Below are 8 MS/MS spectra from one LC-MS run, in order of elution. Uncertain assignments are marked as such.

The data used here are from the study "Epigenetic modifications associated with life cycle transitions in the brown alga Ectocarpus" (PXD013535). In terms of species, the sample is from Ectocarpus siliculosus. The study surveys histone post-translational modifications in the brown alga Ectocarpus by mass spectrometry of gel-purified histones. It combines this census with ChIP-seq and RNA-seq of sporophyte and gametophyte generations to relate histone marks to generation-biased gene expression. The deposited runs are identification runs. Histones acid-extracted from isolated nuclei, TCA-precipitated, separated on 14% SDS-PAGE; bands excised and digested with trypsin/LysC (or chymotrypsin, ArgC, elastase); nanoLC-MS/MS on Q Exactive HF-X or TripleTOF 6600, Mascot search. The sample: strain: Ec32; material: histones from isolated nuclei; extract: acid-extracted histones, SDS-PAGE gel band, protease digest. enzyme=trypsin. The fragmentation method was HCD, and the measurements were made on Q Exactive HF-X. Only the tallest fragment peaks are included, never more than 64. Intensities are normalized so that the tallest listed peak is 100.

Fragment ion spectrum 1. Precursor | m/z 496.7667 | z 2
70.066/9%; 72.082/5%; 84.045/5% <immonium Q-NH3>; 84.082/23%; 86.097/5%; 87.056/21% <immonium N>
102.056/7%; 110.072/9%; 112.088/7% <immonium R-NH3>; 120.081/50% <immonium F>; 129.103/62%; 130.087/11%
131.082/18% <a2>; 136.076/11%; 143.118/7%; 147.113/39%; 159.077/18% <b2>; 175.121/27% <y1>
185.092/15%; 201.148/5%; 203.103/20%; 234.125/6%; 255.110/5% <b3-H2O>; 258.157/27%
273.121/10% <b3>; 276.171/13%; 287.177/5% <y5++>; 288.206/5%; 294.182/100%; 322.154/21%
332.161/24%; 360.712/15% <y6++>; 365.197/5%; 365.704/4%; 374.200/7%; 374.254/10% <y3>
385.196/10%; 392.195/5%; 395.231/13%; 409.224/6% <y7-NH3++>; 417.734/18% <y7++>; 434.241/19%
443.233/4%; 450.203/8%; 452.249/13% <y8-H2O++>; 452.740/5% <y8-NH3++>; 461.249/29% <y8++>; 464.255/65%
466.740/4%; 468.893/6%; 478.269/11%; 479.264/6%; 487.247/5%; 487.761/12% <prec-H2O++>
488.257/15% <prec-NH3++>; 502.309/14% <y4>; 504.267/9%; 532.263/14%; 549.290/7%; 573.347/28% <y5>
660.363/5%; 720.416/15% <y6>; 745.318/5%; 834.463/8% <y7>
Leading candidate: ASNFAQGK[+14.0157]R
Probability: 85%
Runners-up: other (confidence 15%)
Residues whose order the peaks leave open: G7-K8

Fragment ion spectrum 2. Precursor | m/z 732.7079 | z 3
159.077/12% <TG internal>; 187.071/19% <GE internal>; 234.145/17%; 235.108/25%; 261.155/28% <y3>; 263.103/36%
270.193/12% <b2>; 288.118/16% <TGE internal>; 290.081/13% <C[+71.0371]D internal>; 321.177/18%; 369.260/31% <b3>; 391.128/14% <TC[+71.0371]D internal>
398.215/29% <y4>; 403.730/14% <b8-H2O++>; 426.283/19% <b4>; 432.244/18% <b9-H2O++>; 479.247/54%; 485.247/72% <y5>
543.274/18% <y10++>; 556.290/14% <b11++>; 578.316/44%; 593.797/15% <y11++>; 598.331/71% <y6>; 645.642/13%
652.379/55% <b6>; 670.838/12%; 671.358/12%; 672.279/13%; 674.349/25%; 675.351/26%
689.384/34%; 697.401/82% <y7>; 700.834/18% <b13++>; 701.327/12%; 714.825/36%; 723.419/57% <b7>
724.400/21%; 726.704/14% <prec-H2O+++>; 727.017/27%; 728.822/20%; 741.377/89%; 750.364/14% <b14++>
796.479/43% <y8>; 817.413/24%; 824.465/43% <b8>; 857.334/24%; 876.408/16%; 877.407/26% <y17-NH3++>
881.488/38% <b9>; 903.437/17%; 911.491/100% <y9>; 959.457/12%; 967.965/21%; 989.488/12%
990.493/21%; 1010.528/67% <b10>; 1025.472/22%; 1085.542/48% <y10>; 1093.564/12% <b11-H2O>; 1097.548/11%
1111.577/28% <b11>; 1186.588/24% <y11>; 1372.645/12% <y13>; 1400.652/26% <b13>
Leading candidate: RIVGPEATGETC[+71.0371]DVVISHGGK
Probability: 90%
Residues whose order the peaks leave open: R1-I2, P5-E6, G19-K21

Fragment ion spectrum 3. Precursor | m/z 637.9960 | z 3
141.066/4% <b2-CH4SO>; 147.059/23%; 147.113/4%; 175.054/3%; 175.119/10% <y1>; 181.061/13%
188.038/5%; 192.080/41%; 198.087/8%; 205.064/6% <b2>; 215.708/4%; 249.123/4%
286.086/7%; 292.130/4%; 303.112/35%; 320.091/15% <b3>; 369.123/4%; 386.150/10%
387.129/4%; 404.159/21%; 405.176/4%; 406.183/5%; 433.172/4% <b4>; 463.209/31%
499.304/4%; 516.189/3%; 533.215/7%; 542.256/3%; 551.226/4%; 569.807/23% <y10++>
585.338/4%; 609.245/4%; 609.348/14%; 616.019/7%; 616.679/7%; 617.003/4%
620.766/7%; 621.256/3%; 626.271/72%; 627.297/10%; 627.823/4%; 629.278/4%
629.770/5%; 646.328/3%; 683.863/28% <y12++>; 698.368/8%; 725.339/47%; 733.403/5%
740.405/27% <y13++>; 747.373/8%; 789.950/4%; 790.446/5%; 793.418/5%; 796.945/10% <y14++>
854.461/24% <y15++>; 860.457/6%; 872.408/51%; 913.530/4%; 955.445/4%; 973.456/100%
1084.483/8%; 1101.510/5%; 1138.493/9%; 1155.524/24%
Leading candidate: GM[+15.9949]DLILDGQRVPTSHTR
Probability: 90%
Specificity: one end was not made by the enzyme
Residues whose order the peaks leave open: G1-M2, L6-D7, G8-T16

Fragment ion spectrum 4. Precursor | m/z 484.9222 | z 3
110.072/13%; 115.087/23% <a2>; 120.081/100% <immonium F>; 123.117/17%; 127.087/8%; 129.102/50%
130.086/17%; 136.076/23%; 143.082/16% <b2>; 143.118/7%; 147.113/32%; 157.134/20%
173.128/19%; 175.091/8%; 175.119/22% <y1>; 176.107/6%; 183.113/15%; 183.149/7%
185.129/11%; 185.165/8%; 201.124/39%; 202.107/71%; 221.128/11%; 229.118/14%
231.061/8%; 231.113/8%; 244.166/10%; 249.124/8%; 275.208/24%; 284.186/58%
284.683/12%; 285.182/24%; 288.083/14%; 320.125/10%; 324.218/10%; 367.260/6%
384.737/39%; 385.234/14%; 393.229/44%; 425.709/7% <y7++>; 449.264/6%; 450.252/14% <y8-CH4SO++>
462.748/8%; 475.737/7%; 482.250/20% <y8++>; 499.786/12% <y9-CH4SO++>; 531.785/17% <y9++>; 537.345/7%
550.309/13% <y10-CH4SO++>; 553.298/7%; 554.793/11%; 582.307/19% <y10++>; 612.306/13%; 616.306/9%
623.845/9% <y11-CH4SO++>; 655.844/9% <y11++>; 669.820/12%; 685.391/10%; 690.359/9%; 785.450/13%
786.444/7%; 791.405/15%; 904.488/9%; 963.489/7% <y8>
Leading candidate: AAFTVLEEM[+15.9949]GAK[+14.0157]R
Probability: 35%
Runners-up: AAFTVLEE[+14.0157]M[+15.9949]GAKR (confidence 15%); AAFTVLE[+14.0157]EM[+15.9949]GAKR (confidence 15%); other (confidence 35%)
Positional isomers that this scan does not fully resolve.

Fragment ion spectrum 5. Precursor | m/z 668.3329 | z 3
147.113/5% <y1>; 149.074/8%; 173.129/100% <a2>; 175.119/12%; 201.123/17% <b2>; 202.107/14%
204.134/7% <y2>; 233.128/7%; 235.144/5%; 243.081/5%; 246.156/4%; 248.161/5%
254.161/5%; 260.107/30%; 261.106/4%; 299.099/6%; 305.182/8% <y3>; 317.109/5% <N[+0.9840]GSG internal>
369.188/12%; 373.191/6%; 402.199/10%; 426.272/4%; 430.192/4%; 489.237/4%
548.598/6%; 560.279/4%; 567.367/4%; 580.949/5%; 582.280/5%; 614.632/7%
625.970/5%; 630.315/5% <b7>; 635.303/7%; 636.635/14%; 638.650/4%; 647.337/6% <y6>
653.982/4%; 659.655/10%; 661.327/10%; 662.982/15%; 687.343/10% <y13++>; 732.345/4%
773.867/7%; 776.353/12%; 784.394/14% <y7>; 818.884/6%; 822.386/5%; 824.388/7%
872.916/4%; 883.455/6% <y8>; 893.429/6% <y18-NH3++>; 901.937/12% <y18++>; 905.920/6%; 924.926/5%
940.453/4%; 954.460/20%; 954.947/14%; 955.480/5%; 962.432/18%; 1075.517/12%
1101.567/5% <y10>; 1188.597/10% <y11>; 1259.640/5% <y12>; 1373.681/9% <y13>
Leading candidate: TVN[+0.9840]GSGINASFAVHQDVTGK
Probability: 90%
Residues whose order the peaks leave open: T1-V2, N3-I7, F11-A12, Q15-V17

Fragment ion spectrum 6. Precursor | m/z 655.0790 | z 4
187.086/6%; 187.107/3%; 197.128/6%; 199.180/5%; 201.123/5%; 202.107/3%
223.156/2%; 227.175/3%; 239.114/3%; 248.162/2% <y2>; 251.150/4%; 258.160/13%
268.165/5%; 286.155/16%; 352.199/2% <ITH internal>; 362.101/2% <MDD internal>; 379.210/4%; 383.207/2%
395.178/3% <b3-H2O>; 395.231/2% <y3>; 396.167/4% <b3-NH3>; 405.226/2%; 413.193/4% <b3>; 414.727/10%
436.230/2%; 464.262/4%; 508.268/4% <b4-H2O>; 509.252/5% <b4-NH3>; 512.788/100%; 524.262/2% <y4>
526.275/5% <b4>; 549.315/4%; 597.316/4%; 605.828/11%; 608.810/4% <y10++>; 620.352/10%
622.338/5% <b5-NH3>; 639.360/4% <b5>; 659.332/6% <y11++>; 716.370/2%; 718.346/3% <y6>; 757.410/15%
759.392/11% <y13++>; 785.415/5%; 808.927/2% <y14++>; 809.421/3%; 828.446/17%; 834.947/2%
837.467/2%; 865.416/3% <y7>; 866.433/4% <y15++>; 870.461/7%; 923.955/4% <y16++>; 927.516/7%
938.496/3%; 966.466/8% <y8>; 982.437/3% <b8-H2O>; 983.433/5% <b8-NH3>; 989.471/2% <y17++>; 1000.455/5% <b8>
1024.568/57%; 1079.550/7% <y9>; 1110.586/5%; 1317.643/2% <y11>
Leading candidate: QFHLIMDDVSITHLTFGHEFTK picked at isotope +1
Probability: 99%
Residues whose order the peaks leave open: Q1-H3, S10-I11, G17-H18, T21-K22

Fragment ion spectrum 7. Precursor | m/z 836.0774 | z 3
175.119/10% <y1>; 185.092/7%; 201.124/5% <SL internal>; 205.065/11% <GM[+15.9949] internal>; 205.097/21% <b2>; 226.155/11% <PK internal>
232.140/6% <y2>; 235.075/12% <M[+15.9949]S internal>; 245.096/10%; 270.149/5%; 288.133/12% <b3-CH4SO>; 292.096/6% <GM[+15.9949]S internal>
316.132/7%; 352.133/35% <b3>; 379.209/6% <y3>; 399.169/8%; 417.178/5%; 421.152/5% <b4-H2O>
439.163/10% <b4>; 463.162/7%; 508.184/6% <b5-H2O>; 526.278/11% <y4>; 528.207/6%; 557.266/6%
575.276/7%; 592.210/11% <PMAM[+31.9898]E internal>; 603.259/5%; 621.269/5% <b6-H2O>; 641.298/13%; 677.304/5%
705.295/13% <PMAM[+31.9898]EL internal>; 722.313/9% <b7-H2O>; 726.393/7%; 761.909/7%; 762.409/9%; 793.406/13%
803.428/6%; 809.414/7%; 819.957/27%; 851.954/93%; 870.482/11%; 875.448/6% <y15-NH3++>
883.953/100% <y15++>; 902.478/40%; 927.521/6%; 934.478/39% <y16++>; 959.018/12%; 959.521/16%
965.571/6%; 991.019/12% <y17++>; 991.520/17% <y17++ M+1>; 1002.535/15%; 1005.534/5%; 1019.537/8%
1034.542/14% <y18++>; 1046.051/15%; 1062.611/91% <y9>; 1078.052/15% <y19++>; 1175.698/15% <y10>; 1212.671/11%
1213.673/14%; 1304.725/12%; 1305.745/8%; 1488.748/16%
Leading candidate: FGM[+15.9949]SSLTPMAM[+31.9898]ELPKPTIFFGR
Probability: 50%
Runners-up: FGM[+15.9949]SSLTPM[+31.9898]AMELPKPTIFFGR (confidence 40%)
Positional isomers that this scan does not fully resolve.

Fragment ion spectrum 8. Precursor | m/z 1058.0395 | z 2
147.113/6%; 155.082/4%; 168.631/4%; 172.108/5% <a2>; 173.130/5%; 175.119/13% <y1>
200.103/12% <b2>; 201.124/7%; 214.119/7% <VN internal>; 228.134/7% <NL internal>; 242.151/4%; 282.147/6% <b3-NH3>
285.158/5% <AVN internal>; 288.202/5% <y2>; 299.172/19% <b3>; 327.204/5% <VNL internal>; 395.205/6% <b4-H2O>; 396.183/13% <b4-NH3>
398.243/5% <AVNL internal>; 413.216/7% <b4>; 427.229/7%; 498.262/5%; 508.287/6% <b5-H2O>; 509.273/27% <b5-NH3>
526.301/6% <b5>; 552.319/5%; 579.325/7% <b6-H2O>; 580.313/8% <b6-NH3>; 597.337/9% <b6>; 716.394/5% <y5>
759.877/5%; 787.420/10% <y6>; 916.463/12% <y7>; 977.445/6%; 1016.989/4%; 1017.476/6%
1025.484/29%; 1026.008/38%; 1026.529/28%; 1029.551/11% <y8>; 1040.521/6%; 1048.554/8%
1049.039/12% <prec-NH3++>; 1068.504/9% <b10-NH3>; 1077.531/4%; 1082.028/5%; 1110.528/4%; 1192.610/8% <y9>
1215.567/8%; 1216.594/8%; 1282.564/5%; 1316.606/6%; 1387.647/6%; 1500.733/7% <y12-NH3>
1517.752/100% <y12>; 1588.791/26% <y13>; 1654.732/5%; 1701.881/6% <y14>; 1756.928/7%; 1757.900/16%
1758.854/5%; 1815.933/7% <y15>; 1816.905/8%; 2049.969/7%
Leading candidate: QAVNLAPNNYIEAQNWLR picked at isotope +1
Probability: 99%
Residues whose order the peaks leave open: Q1-A2, P7-N9, Q14-W16